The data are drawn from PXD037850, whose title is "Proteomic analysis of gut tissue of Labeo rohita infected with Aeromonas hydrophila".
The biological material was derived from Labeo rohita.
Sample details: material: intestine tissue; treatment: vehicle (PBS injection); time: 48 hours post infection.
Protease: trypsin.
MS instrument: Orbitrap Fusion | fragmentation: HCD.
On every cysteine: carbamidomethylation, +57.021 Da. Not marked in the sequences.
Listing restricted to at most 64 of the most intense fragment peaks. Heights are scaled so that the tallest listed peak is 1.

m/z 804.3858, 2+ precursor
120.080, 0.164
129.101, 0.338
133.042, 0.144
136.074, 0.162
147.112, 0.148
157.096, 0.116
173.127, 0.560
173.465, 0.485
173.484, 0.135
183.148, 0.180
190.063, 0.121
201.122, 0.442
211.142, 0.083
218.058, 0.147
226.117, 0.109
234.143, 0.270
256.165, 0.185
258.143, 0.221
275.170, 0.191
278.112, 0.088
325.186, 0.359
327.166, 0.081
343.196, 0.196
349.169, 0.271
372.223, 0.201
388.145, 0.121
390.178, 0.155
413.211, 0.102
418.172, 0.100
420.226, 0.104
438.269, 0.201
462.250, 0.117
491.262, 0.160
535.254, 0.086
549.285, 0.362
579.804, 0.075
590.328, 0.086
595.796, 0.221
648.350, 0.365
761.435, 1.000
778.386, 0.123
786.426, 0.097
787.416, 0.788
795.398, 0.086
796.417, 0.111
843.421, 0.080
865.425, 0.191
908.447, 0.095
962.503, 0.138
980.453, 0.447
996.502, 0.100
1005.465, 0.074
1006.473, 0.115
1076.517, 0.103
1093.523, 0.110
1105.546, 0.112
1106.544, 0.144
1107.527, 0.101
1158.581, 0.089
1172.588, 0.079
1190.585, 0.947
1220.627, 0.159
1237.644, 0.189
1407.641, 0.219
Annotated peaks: 147.112: y(1)+; 420.226: y(3)+; 491.262: y(4)+; 590.328: y(5)+; 778.386: y(7)+; 865.425: y(8)+; 980.453: y(9)+; 1093.523: y(10)+; 1190.585: y(11)+; 595.796: y(11)++; 1407.641: y(13)+; 201.122: b(2)+; 258.143: b(3)+; 418.172: b(4)+; 129.101: y(1)-H2O+; 1076.517: y(10)-NH3+; 1172.588: y(11)-H2O+; 173.127: a(2)+; 390.178: a(4)+; 133.042: imm(C(cam))
Sequence: TVGCPIDSGMVACLK
Confidence in the match: confident
Modified residues: only the fixed ones
Calculated monoisotopic mass: 1606.7517 Da
Precursor error: +3.3 ppm
Cleavages seen: 11 of 14
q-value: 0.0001
Taxon: Labeo rohita
Order taken from the database: T1-V2, G9-M10, C13-L14